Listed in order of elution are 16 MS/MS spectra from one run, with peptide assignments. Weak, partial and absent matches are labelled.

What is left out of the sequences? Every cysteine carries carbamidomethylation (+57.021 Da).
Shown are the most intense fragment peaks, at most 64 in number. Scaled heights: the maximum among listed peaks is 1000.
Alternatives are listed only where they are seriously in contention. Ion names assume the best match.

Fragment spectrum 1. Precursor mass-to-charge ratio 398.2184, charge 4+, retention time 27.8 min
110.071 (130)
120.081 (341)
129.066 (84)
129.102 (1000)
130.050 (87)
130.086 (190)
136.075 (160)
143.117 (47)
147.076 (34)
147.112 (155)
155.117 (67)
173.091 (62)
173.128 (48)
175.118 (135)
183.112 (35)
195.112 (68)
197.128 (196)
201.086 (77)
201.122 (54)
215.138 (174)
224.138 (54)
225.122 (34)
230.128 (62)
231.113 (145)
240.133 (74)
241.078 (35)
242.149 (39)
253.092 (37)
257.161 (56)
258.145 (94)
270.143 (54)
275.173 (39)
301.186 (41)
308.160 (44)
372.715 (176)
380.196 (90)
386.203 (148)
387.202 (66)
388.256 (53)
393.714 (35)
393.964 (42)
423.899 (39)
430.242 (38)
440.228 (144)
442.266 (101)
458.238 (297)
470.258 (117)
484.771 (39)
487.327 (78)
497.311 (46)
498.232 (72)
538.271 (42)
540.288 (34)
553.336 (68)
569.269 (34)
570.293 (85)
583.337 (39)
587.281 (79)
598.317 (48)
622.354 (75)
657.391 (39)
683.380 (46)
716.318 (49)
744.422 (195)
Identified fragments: no ion series assigned
Best match: no reliable match

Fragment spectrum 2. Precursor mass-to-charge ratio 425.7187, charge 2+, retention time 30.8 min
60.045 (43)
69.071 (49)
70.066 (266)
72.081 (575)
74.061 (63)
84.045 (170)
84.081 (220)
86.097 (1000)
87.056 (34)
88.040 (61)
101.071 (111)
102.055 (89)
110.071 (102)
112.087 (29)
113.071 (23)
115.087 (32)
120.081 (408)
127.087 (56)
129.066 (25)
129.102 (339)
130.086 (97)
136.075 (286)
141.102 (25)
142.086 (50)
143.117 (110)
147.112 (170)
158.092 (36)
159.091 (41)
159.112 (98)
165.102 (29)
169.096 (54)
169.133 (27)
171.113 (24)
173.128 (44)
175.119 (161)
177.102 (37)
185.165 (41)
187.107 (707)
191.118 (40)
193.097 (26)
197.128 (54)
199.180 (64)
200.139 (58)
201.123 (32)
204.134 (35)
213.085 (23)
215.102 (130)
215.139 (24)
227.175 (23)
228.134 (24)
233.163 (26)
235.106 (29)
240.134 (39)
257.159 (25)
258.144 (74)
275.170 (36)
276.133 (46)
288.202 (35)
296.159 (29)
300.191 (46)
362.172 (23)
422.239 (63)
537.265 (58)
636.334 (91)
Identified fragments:
a2	187.107
imm(V)	72.081
imm(F)	120.081
y1-H2O	129.102
imm(K-NH3)	84.081
imm(Q-NH3)	84.045
y1	147.112
b2	215.102
imm(Q)	101.071
y1-NH3	130.086
y5	636.334
y2-NH3	258.144
y3	422.239
a1	88.040
y4	537.265
y2	275.170
b3-H2O	296.159
y2-H2O	257.159
int(VDF)	362.172
Best match: DVVDFQK
How sure: highly likely
Bond coverage: 5 of 6
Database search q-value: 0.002
Species: Phaeodactylum tricornutum

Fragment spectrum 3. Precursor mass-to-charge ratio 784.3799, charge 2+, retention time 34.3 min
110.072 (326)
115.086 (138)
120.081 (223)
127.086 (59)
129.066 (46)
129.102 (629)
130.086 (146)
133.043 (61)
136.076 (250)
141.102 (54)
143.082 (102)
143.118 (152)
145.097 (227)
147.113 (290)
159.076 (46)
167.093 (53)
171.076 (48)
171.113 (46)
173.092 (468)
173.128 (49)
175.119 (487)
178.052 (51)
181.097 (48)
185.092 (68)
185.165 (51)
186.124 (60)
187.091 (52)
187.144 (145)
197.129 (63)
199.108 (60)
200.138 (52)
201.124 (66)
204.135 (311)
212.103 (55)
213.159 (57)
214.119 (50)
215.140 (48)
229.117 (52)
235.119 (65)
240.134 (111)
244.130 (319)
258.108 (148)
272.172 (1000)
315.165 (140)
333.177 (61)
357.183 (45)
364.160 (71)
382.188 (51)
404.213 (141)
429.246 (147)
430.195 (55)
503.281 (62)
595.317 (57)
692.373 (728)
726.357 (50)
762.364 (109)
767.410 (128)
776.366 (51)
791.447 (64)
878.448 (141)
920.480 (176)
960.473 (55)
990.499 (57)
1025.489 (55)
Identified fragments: no ion series assigned
Best match: unassigned

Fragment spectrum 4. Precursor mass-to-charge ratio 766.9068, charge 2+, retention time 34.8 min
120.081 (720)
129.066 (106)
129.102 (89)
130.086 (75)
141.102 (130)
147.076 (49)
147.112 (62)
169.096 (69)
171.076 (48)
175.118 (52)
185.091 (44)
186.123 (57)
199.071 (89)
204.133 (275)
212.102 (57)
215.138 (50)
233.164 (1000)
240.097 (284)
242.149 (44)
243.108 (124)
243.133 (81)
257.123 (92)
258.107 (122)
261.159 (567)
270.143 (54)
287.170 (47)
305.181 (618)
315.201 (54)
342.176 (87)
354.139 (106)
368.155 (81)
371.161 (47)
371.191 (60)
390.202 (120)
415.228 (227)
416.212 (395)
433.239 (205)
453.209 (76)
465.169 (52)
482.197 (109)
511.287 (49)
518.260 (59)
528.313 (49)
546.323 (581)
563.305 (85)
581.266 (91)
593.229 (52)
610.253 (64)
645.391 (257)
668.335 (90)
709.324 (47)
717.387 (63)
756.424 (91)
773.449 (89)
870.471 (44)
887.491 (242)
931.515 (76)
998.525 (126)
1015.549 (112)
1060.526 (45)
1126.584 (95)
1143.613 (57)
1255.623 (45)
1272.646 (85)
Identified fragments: no ion series assigned
Best match: not identified

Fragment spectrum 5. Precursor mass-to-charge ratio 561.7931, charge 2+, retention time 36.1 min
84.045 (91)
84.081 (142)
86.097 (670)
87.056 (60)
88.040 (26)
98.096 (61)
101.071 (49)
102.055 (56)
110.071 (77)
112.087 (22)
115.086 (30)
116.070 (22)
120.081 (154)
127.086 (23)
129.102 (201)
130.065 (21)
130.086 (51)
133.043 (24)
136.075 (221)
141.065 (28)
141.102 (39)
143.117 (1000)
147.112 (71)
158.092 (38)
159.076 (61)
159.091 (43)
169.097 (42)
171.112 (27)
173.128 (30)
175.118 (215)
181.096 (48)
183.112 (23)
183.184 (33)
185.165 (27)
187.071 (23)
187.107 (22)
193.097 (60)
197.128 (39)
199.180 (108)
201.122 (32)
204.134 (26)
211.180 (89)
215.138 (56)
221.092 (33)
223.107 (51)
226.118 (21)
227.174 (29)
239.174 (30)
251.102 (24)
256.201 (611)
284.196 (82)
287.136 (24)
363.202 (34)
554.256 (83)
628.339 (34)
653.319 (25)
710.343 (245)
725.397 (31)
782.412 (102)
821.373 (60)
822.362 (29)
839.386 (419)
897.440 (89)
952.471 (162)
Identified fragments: no ion series assigned
Best match: no peptide assigned

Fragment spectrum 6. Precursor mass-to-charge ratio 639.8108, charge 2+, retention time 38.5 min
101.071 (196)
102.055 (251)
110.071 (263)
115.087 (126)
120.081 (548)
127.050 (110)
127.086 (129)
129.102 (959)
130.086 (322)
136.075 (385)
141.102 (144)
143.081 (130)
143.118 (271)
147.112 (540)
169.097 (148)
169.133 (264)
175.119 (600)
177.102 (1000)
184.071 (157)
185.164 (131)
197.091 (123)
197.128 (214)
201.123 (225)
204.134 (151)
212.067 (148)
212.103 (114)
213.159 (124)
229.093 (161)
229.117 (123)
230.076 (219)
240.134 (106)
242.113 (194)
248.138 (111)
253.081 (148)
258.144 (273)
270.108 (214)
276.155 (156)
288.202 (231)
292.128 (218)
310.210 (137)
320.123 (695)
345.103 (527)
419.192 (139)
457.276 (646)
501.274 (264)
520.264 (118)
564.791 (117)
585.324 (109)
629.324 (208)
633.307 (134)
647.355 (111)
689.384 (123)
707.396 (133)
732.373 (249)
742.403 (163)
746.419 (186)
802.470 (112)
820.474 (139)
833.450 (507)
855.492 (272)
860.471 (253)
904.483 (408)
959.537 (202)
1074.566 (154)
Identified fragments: no ion series assigned
Best match: not identified

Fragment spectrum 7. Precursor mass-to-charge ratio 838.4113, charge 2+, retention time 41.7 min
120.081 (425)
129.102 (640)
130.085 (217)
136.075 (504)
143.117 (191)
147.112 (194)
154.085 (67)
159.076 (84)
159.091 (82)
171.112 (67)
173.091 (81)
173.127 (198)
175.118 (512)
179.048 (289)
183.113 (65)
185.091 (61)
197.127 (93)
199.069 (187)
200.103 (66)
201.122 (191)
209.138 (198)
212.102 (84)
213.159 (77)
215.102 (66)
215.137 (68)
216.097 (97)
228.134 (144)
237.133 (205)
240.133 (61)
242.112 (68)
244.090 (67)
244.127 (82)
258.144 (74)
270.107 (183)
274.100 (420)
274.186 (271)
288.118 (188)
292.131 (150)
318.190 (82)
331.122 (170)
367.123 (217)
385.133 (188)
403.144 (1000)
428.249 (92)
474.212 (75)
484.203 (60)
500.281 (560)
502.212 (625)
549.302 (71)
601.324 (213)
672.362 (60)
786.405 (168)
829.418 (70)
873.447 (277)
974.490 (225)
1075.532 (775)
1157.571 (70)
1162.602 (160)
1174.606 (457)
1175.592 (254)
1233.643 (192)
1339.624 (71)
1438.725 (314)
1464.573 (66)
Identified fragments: no ion series assigned
Best match: none found

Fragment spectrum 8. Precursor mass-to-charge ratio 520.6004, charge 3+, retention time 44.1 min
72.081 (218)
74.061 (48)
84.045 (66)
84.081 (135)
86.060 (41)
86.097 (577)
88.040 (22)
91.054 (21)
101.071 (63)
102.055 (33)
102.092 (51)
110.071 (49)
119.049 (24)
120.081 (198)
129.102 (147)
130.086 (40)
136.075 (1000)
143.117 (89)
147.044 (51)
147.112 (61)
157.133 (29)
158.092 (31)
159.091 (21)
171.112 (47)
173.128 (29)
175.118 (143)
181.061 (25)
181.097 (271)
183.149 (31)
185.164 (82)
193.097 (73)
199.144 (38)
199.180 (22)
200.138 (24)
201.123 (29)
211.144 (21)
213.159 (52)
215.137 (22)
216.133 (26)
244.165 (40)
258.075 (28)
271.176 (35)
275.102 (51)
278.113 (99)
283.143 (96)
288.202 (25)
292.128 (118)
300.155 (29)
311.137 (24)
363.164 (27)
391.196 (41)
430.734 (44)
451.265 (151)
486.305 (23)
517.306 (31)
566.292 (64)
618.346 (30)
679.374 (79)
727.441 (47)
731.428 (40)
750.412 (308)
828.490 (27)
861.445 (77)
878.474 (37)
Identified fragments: no ion series assigned
Best match: not identified

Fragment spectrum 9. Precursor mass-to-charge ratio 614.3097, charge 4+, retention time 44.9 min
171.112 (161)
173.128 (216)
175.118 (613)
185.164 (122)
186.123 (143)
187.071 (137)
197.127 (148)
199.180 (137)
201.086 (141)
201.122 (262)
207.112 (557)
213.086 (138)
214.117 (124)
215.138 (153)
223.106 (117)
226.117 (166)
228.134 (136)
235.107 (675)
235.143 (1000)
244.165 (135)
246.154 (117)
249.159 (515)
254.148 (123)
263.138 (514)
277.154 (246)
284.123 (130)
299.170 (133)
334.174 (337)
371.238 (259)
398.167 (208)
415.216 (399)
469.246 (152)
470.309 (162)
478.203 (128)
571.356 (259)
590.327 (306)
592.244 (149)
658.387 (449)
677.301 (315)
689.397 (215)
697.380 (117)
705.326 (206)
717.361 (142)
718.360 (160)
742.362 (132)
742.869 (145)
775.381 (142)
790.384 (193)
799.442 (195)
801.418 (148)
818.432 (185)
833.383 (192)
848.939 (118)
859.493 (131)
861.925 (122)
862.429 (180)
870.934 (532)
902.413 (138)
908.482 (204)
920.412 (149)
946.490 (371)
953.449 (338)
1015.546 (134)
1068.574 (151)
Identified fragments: no ion series assigned
Best match: no confident match

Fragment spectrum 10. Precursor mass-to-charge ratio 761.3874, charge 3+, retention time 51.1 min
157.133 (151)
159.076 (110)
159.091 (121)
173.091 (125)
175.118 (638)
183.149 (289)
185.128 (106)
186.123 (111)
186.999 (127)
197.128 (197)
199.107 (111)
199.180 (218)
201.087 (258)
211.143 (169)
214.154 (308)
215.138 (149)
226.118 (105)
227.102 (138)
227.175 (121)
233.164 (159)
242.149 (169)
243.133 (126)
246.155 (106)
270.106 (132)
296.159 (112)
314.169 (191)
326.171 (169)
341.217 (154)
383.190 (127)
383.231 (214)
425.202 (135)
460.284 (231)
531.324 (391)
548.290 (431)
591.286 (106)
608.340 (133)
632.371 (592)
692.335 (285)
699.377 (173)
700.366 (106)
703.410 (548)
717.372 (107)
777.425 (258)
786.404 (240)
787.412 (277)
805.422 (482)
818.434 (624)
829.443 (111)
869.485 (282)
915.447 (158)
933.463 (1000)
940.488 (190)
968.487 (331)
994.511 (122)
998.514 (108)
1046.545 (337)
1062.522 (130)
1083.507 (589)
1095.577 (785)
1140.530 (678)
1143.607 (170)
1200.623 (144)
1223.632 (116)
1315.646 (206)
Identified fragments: no ion series assigned
Best match: unidentified

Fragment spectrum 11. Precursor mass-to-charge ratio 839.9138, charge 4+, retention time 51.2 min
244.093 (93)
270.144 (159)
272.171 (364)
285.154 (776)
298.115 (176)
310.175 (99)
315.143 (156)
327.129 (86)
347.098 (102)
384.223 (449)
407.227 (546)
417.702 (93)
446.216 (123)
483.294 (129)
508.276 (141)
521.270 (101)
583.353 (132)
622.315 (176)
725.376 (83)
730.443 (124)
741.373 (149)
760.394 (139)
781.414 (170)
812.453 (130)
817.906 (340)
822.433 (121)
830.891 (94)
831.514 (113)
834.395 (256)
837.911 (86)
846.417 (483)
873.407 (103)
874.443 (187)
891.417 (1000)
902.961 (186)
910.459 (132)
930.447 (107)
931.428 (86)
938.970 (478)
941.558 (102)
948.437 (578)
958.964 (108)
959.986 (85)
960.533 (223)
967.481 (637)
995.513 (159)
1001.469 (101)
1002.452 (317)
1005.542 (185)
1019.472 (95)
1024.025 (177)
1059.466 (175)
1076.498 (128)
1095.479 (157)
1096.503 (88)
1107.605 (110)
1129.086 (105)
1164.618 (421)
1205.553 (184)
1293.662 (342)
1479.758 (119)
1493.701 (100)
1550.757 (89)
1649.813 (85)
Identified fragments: no ion series assigned
Best match: none found
Several fragments fit a peptide of similar m/z: SISVEGFETGQTVVVK/2 at m/z 840.45, with y7 730.443, y9 960.533, y10 1107.605, y11 1164.618, y12 1293.662

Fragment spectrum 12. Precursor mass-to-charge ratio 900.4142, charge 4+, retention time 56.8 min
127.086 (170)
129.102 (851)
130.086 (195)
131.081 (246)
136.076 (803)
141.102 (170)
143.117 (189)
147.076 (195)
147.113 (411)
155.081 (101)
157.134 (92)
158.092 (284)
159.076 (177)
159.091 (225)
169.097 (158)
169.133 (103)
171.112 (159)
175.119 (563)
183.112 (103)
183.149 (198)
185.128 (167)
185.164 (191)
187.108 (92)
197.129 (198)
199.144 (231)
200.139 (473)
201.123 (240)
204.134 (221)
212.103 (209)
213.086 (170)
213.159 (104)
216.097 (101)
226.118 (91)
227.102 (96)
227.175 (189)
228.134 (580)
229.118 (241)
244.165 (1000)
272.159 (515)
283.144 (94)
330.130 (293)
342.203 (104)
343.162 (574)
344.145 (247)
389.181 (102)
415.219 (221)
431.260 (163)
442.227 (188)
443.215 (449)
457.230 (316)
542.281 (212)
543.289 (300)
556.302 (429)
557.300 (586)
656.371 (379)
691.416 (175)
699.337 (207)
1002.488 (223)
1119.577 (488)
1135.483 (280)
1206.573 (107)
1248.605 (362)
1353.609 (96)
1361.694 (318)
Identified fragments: no ion series assigned
Best match: no confident match

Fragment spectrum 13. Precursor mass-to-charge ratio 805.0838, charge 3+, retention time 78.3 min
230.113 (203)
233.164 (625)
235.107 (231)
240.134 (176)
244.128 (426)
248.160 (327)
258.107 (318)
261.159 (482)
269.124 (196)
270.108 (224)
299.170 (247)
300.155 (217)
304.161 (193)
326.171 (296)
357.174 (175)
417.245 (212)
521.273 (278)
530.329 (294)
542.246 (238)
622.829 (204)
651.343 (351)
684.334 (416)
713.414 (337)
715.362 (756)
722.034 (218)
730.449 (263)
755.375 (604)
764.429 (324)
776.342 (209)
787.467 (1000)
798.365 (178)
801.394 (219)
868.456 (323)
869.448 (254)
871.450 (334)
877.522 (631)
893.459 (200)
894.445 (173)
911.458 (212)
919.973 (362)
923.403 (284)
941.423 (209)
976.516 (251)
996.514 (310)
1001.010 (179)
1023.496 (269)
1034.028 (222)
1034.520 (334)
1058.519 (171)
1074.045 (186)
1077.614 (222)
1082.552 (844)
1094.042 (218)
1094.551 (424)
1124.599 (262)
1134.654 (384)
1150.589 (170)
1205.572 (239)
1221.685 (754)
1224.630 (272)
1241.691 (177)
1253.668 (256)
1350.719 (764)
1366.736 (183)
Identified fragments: no ion series assigned
Best match: no peptide assigned
Several fragments fit a peptide of similar m/z: IFESGSILLYLAER/2 at m/z 805.95, with b2 261.159, y2 304.161, y5 651.343, y6 764.429, y10 1134.654, y11 1221.685, y12 1350.719

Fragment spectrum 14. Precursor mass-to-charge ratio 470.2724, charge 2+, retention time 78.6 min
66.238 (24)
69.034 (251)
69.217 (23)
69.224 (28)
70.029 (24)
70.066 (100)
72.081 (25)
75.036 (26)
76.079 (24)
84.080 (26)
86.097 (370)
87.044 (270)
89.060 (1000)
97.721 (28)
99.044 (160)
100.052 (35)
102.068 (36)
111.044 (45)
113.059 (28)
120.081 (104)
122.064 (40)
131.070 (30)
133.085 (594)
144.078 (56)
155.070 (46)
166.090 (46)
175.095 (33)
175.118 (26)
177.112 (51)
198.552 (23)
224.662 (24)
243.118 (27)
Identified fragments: no ion series assigned
Best match: unknown

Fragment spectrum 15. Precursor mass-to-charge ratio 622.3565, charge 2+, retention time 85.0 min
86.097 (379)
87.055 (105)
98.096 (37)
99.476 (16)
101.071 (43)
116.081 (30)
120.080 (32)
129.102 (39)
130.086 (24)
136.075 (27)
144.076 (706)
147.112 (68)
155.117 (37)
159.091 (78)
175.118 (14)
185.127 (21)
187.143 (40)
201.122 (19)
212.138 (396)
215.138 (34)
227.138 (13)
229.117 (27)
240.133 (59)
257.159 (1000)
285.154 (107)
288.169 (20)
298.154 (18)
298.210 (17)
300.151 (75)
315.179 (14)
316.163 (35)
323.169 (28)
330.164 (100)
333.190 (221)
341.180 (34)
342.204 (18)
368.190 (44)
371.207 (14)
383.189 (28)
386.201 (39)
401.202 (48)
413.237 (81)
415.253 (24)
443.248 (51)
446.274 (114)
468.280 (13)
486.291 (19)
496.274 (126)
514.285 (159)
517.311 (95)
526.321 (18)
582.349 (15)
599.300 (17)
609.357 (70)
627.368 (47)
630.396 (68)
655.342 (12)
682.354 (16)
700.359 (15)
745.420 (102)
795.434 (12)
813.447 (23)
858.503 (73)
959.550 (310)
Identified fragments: no ion series assigned
Best match: no reliable match

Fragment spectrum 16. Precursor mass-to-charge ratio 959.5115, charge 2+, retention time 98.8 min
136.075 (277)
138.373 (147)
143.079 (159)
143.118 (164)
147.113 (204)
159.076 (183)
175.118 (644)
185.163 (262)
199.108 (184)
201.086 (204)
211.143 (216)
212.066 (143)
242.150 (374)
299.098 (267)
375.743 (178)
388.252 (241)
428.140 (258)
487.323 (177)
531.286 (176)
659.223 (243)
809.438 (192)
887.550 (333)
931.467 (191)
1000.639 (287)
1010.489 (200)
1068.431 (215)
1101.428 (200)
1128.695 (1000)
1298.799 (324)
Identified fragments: no ion series assigned
Best match: unassigned

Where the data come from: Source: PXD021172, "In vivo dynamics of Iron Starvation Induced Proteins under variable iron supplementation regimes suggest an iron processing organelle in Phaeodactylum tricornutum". This one is from Phaeodactylum tricornutum. Recorded for this sample: material: cells. The protease used was trypsin. Spectra were acquired on Q Exactive Plus.